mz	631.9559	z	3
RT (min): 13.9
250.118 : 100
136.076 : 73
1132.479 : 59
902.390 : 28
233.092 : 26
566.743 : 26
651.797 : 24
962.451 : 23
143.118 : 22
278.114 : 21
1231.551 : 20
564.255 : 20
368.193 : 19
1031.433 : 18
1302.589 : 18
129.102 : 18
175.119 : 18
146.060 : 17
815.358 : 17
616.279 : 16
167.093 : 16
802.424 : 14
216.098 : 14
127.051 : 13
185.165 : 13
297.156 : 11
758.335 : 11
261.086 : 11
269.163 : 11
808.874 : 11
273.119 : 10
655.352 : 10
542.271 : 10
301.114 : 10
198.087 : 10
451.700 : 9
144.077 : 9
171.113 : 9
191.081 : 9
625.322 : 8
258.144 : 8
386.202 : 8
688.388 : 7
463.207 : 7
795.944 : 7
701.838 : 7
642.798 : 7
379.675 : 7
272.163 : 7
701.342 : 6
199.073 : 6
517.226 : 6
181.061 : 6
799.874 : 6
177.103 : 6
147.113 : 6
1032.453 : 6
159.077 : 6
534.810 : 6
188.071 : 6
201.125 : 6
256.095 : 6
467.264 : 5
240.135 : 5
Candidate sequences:
#1 NYGGTVAVTESGH[+57.0215]TC[+57.0215]QR, probability 0.90
Modifications: carbamidomethylation on H13 and carbamidomethylation on C15; Formula: C76H120N26O29S; Explained intensity: 63%; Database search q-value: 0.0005; Observed mass: 1892.846 Da
What each peak is: {"Imm-Y": 136.08, "internal VA-CO": 143.12, "internal GT": 159.08, "internal VA": 171.11, "y1+": 175.12, "internal GGT-H2O": 198.09, "internal TV": 201.13, "internal GGT": 216.10, "internal GTV-H2O": 240.14, "a2+": 250.12, "internal GTV": 258.14, "b2-NH3+": 261.09, "b2+": 278.11, "y5++": 379.68, "y7++": 451.70, "y3+": 463.21, "y4+": 564.26, "y9++": 566.74, "y10++": 616.28, "y11-H2O++": 642.80, "y11++": 651.80, "y5+": 758.34, "y15-H2O++": 799.87, "y15++": 808.87, "y6+": 815.36, "y7+": 902.39, "y8+": 1031.43, "y9+": 1132.48, "y10+": 1231.55, "y11+": 1302.59}

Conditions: Digest: trypsin. For these measurements the instrument was Q Exactive HF and fragmentation was done by HCD.